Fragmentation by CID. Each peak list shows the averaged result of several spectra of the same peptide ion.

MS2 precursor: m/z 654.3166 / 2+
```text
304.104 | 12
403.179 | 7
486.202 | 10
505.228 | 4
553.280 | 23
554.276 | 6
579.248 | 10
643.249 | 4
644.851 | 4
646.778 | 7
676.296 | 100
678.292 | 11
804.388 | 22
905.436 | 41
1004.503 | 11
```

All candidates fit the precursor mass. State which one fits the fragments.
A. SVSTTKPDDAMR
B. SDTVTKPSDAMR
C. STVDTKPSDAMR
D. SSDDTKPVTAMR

B. Matched b and y ions per candidate: 0 for A, 8 for B, 5 for C and 0 for D.

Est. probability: 99%
Fragment annotation: b3 at 304.104; b4 at 403.179; b5-H2O at 486.202; y10 2+ at 553.280; y5 at 579.248; y6 at 676.296; y7 at 804.388; y8 at 905.436; y9 at 1004.503